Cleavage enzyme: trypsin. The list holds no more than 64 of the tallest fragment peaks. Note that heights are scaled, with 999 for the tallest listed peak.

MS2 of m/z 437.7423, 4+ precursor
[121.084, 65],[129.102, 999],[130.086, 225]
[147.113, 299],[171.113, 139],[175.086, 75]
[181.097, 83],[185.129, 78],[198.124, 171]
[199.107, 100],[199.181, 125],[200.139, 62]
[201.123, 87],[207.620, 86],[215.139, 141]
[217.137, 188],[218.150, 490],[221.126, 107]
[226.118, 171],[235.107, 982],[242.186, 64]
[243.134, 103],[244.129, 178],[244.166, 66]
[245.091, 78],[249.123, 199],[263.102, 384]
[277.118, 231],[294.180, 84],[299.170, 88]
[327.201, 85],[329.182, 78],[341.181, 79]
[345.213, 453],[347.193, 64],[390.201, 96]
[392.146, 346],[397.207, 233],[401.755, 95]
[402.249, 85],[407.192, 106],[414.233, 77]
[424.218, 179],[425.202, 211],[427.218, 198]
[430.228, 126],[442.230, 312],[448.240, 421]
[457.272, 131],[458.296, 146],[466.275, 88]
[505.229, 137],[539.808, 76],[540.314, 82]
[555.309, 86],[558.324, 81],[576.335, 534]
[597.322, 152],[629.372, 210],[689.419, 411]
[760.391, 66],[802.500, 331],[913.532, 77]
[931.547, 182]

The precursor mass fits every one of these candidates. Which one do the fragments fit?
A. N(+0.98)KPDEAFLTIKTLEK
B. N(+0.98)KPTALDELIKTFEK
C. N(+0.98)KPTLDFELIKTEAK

Pick C, N(+0.98)KPTLDFELIKTEAK. The b and y ion matches total 3 for A, 4 for B and 17 for C.

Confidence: fairly confident, 95%
Annotated peaks:
- y1 +K, 147.113
- y2 +A, 218.150
- y3 +E, 347.193
- y4 +T, 448.240
- y5 +K, 576.335
- y6 +I, 689.419
- y6²⁺, 345.213
- y7 +L, 802.500
- y7²⁺, 401.755
- y8 +E, 931.547
- y8²⁺, 466.275
- y9²⁺ +F, 539.808
- y10²⁺ +D, 597.322
- b2 +N(+0.98)K, 244.129
- b3 +P, 341.181
- b4 +T, 442.230
- b5 +L, 555.309
- y1-H2O, 129.102
- y1-NH3, 130.086
- y2-H2O, 200.139
- y2-NH3, 201.123
- y3-H2O, 329.182
- y4-H2O, 430.228
- y5-H2O, 558.324
- y8-H2O, 913.532
- y8-H2O²⁺, 457.272
- b2-H2O, 226.118
- b4-H2O, 424.218
- b4-NH3, 425.202
- a4, 414.233
- int(PT-CO), 171.113
- int(PT-H2O), 181.097
- int(PT), 199.107
- int(TL), 215.139
- int(DF-CO), 235.107
- int(IK), 242.186
- int(EL), 243.134
- int(FE-CO), 249.123
- int(DF), 263.102
- int(FE), 277.118
- int(KPT), 327.201
- int(FEL), 390.201
- int(DFE), 392.146
- int(PTLD), 427.218
- int(LDFE), 505.229
- y9²⁺ isotope, 540.314